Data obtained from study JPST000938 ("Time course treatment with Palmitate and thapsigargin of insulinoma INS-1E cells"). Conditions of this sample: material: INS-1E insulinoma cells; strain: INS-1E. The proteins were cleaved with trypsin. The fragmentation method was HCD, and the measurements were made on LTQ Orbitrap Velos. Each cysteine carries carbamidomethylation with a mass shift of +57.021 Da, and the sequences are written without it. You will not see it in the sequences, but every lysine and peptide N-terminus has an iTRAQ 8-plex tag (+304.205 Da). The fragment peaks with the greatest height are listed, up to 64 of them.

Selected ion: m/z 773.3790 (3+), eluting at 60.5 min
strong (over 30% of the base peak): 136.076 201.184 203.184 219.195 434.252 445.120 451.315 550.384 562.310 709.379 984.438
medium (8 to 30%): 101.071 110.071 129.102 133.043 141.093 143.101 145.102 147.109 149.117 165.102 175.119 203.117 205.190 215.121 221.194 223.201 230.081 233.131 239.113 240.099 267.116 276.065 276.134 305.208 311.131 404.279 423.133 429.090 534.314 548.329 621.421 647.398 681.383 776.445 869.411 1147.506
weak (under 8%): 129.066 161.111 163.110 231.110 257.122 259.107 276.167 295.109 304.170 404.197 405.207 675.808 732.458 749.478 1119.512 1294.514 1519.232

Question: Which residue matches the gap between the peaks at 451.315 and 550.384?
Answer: The gap equals 99.069 and corresponds to valine (V), which has a residue mass of 99.068.

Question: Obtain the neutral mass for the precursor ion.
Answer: It is 2317.115 Da, since (m/z − 1.00728) × 3 gives that value.

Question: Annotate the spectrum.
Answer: {"451.315": "y(1) +K", "550.384": "y(2) +V", "621.421": "y(3) +A", "749.478": "y(4) +Q", "434.252": "b(1) +E", "562.310": "b(2) +Q", "709.379": "b(3) +F", "869.411": "b(4) +C", "984.438": "b(5) +D", "1147.506": "b(6) +Y", "732.458": "y(4)-NH3", "534.314": "a(2)", "681.383": "a(3)", "1119.512": "a(6)", "257.122": "internal QQ", "267.116": "internal M[Oxidation]F-CO", "276.065": "internal CD", "276.134": "internal QF", "295.109": "internal M[Oxidation]F", "404.197": "internal FQQ", "423.133": "internal FCD", "101.071": "immonium Q", "133.043": "immonium C(cam)", "136.076": "immonium Y", "305.208": "whole tag"}

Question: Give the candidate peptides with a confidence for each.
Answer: EQFCDYM[Oxidation]FQQAVK
Match probability: 90%

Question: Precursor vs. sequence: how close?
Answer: Calculated m/z 773.3850 implies an error of -7.8 ppm.

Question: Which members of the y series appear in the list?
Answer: y1, y2, y3 and y4.